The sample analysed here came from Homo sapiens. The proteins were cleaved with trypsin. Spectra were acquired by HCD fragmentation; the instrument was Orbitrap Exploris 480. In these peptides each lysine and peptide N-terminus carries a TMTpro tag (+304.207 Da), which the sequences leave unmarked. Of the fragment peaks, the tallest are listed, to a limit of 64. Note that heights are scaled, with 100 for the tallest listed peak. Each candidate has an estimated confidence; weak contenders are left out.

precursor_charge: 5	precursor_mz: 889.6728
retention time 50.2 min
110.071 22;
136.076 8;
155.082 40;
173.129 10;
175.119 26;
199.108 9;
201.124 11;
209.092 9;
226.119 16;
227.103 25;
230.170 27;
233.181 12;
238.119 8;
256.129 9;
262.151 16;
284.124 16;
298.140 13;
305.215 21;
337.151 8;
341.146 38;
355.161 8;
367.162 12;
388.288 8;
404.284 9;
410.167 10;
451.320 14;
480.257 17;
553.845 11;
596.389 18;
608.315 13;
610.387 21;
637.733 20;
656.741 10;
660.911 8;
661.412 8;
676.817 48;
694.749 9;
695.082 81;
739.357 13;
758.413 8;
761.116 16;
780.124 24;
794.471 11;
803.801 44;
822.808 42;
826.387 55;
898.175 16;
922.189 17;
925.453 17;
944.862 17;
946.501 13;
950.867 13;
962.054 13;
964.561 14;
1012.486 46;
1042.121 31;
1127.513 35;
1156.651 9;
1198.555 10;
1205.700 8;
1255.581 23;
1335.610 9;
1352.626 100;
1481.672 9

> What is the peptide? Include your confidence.
GTKGPGITGTKGDPTGAGPEASLEPGADSVSMQAFSR, probability 99%

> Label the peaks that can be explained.
175.119	y1
262.151	y2
480.257	y4
608.315	y5
739.357	y6
826.387	y7
925.453	y8
1012.486	y9
1127.513	y10
1198.555	y11
1255.581	y12
1352.626	y13
676.817	y13^2+
1481.672	y14
553.845	b6^2+
610.387	b7^2+
660.911	b8^2+
637.733	b11^3+
656.741	b12^3+
1042.121	b13^2+
695.082	b13^3+
761.116	b15^3+
780.124	b16^3+
803.801	b17^3+
822.808	b18^3+
898.175	b20^3+
950.867	b22^3+
1335.610	y13-NH3
155.082	internal GP
173.129	internal SL-CO
199.108	internal PT
201.124	internal SL
209.092	internal PE-H2O
226.119	internal AGP
227.103	internal PE
238.119	internal PTG-H2O
256.129	internal PTG
284.124	internal GPE
298.140	internal PEA
341.146	internal PGAD
355.161	internal AGPE
305.215	whole tag
661.412	b8^2+ isotope

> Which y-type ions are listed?
y1, y2, y4, y5, y6, y7, y8, y9, y10, y11, y12, y13 and y14.

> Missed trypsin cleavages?
After K3 and K11; 2 in total.

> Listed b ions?
b6, b7, b8, b11, b12, b13, b15, b16, b17, b18, b20 and b22.

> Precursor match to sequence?
Theoretical m/z = 889.6705, thus error = +2.6 ppm.